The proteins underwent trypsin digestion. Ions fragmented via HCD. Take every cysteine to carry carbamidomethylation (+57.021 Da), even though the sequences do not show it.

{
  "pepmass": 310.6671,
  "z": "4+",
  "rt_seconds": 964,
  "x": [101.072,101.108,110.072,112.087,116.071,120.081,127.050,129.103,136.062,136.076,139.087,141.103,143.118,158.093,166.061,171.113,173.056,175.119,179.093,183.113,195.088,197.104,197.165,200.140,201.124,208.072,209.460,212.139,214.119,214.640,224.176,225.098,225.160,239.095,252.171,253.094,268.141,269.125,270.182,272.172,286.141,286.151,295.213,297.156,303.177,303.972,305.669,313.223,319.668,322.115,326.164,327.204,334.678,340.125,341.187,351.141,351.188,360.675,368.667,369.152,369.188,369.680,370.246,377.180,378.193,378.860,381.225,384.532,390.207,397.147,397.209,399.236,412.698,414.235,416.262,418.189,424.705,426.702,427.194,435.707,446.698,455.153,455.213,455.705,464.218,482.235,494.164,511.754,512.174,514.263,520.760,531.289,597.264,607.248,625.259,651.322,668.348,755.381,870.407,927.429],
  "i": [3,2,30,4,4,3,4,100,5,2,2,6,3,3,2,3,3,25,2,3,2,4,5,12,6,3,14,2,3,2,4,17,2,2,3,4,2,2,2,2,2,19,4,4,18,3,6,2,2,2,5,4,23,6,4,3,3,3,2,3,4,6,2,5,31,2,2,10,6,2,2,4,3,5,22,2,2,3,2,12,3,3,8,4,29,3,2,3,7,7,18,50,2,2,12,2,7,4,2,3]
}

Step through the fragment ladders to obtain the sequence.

The 4+ precursor ion, m/z 310.6671, has neutral mass 1238.639 Da.

y ladder from the C-terminus, baseline water + proton = 19.018:
y1 175.119: +156.101 = R
y2 303.177: +128.058 = Q
y3 416.262: +113.085 = L/I
y4 531.289: +115.027 = D
y5 668.348: +137.059 = H
y6 755.381: +87.033 = S
y7 870.407: +115.026 = D
y8 927.429: +57.022 = G
Delta (MH+ - last y): 312.22 = a mass that would fit R + R

b series, read from the N-terminus, beginning at a proton (1.007):
b2 200.140: +199.133 = a gap that could be A + K
b3 313.223: +113.083 = L/I
b4 370.246: +57.023 = G

Combined: <gap 199.133>LGDSHDLQR. These steps give only the mass of each gap. L = Leu or Ile.

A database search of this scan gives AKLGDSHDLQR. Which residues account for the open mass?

199.133 = AK (calculated 199.132)
Total: 1238.637 Da calculated, 1238.639 Da from the precursor.

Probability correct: 0.99
Peaks accounted for: immonium Q = 101.072, immonium K = 101.108, immonium H = 110.072, immonium R-NH3 = 112.087, int LG-CO = 143.118, y1-NH3 = 158.093, int LG = 171.113, int GD = 173.056, y1 = 175.119, b2-NH3 = 183.113, int SH-CO = 197.104, b2 = 200.140, int SH = 225.098, int HD = 253.094, int LGD = 286.141, y2-NH3 = 286.151, b3-H2O = 295.213, y2 = 303.177, b3 = 313.223, int DSH-H2O = 322.115, y5-NH3^2 = 326.164, y5^2 = 334.678, int DSH = 340.125, y6-H2O^2 = 369.188, y6-NH3^2 = 369.680, b4 = 370.246, y6^2 = 378.193, y10^3 = 390.207, int GDSH = 397.147, y3-NH3 = 399.236, b8^2 = 412.698, int KLGD = 414.235, y3 = 416.262, y7-H2O^2 = 426.702, y7-NH3^2 = 427.194, y7^2 = 435.707, int DSHD = 455.153, y8-H2O^2 = 455.213, y8-NH3^2 = 455.705, y8^2 = 464.218, y9-H2O^2 = 511.754, y4-NH3 = 514.263, y9^2 = 520.760, y4 = 531.289, y5-NH3 = 651.322, y5 = 668.348, y6 = 755.381, y7 = 870.407, y8 = 927.429